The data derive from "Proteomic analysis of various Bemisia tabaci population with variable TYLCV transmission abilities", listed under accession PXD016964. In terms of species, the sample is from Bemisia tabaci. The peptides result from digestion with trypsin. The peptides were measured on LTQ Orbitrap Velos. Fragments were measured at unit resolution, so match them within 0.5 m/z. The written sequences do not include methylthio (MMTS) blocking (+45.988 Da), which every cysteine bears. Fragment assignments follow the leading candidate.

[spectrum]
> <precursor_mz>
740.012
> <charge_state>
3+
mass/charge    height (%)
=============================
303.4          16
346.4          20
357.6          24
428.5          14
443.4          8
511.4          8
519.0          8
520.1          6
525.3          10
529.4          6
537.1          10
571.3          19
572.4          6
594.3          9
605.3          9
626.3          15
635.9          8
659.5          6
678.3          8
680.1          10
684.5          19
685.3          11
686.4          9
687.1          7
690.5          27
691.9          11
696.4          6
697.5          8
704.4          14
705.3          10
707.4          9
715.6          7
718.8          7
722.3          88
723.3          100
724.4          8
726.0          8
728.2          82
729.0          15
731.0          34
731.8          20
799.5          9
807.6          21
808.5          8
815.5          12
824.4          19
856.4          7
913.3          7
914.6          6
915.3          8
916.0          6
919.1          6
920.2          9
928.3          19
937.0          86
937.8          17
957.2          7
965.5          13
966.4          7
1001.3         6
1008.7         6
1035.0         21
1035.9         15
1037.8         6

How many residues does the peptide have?
24 amino acid residues.

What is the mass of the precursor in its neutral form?
In daltons, 2217.014, from (m/z − 1.00728) × 3.

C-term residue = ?
Methionine, symbol M.

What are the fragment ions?
  346.4 y3 +PVM
  571.3 y5 +PK
  685.3 y6 +N
  799.5 y7 +N
  856.4 y8 +G
  913.3 y9 +G
  807.6 y17++
  915.3 y19++ +SK
  965.5 y20++ +T
  1037.8 y22++ +GS
  605.3 b7
  303.4 b7++
  824.4 b19++
  937.0 b21++ +PK
  1035.0 b23++ +PV
  690.5 b23+++
  815.5 b19-H2O++
  572.4 y5 M+1

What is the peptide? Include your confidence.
{"GSGSTSKPGGSNSNSGGNNPKPVM": "very high"}